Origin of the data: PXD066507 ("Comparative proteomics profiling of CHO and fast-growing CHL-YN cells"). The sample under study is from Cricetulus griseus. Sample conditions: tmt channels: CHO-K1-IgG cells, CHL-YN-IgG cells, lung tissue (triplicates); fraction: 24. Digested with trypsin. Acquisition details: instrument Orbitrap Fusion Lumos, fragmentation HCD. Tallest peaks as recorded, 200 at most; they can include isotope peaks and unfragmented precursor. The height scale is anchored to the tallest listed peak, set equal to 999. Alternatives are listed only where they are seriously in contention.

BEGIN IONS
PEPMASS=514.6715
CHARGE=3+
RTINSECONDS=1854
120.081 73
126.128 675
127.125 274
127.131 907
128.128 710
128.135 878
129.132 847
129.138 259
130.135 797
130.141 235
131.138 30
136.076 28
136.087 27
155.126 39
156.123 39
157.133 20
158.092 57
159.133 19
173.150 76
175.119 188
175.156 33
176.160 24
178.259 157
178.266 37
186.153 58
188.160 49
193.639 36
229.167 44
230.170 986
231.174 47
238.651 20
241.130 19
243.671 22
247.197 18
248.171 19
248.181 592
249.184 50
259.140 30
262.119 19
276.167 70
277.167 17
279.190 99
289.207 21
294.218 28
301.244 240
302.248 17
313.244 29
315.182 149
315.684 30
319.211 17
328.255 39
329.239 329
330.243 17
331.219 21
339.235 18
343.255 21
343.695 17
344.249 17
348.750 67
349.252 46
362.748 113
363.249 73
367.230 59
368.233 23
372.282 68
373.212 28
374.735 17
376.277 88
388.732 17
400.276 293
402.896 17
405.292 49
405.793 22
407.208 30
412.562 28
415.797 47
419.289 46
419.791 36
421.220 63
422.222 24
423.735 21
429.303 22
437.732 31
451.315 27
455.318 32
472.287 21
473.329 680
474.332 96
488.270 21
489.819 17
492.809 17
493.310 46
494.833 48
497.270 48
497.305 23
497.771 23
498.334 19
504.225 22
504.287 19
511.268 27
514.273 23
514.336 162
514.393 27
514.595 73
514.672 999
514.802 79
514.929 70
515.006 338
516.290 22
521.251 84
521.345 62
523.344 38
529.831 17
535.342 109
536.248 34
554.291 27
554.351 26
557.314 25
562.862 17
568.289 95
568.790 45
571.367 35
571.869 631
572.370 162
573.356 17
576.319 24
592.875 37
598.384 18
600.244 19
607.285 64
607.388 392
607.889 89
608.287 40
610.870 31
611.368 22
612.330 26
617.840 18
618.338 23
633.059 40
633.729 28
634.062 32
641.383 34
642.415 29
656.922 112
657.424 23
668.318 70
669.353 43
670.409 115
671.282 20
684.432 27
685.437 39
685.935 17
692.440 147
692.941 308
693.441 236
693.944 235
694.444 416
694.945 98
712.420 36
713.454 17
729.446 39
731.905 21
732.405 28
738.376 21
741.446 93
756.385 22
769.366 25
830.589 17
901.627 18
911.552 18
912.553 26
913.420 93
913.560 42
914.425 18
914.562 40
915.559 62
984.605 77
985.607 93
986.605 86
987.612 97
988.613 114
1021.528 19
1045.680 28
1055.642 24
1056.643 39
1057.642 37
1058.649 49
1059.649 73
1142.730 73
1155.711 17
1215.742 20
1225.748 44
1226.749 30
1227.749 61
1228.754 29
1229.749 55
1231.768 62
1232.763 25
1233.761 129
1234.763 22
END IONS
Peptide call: (tmt)-VAPGSAK(tmt)PK(tmt)
Est. probability: 99%
Chemical formula: C62[13C]12H127N14[15N]3O17
Calculated mass: 1540.9909 Da
Matched intensity: 58%
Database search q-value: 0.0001
Assigned peaks: parent+++ (514.672), cleaved tag (230.170), reporter (127.131), reporter (128.135), reporter (129.132), reporter (130.135), reporter (128.128), y2 (473.329), reporter (126.128), y7++ (571.869), y8++ (607.388), parent+++ iso1 (515.006), b1 (329.239), b2 (400.276), reporter (127.125), reporter (129.138), a1 (301.244), reporter (130.141), y7++ iso1 (572.370), int. PGSAK(tmt) (670.409), b7++ (535.342), y2 iso1 (474.332), y8++ iso1 (607.889), y1 (376.277), y7 (1142.730), a2 (372.282), y5++ (494.833), cleaved tag iso1 (231.174), y3++ (415.797), y6++ (523.344), b6 (712.420), b5 (641.383), y2-H2O (455.318), reporter (131.138), y6 (1045.680), y4++ (451.315), b4 (554.351), y4 (901.627), y8-H2O++ (598.384), b1 iso1 (330.243), y3 (830.589), y7-H2O++ (562.862), a1 iso1 (302.248), int. GSAK(tmt) (573.356)